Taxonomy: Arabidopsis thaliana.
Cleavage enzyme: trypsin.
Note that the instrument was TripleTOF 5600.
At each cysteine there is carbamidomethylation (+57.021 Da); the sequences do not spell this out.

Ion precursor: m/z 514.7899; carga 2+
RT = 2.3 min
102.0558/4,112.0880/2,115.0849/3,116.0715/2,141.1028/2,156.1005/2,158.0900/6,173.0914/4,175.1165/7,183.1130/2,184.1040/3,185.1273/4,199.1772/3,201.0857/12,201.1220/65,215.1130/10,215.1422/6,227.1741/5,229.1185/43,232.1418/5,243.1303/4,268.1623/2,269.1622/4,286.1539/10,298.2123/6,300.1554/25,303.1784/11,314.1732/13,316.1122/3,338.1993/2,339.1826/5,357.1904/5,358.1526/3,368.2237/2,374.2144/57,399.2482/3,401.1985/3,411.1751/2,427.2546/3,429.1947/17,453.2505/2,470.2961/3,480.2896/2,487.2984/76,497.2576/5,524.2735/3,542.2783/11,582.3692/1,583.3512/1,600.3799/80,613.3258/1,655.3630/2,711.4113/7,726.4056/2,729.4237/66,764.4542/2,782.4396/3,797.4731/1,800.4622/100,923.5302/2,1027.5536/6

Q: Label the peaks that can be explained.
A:
175.1165 y1
232.1418 y2
303.1784 y3
374.2144 y4
487.2984 y5
600.3799 y6
729.4237 y7
800.4622 y8
229.1185 b2
300.1554 b3
429.1947 b4
542.2783 b5
655.3630 b6
726.4056 b7
158.0900 y1-NH3
215.1130 y2-NH3
286.1539 y3-NH3
357.1904 y4-NH3
583.3512 y6-NH3
711.4113 y7-H2O
782.4396 y8-H2O
524.2735 b5-H2O
201.1220 a2
173.0914 AE-CO internal
185.1273 LA internal
201.0857 AE internal
227.1741 LI internal
298.2123 LIA internal
314.1732 LAE internal
427.2546 LAEL internal
102.0558 immonium E
112.0880 immonium R-NH3

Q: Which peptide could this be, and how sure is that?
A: DLAELIAAGR (secure)

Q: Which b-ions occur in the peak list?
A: b2, b3, b4, b5, b6 and b7.